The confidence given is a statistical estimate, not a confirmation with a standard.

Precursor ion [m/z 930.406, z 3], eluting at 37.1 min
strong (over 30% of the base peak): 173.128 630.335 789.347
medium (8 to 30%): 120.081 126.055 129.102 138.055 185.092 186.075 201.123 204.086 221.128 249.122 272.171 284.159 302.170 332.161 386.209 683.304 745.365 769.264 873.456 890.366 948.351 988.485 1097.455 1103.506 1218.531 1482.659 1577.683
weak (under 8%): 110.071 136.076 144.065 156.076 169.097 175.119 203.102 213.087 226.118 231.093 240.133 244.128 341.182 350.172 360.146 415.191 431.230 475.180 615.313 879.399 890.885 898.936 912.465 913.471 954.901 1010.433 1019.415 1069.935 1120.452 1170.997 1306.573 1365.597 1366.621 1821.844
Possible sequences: {"SLTFTTTEESDPDFDDDKDPFNPR": "99%"}
Theoretical neutral mass: 2788.1988 Da | Explained intensity: 68% | Bond coverage: 19 of 23 | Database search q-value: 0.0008 | Species: Diaphorina citri | Precursor neutral mass: 2788.196 Da | Order not fixed by the main ion series: S1-L2, S10-D11, P12-D13, P20-F21
What each peak is:
175.119 y1
272.171 y2
386.209 y3
630.335 y5
745.365 y6
873.456 y7
988.485 y8
1103.506 y9
1218.531 y10
1365.597 y11
683.304 y11^2+
1577.683 y13
789.347 y13^2+
890.366 y15^2+
954.901 y16^2+
1019.415 y17^2+
1069.935 y18^2+
1120.452 y19^2+
1170.997 y20^2+
201.123 b2
302.170 b3
284.159 b3-H2O
431.230 b4-H2O
173.128 a2
185.092 internal DP-CO
203.102 internal TT
213.087 internal DP
221.128 internal TF-CO
244.128 internal DK
249.122 internal TF
332.161 internal TFT-H2O
341.182 internal KDP
350.172 internal TFT
475.180 internal DPDF
120.081 imm F

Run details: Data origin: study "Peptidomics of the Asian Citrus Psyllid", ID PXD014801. The specimen is from Diaphorina citri. Digestion: none; peptides measured without protease treatment. Instrument | Orbitrap Fusion Lumos.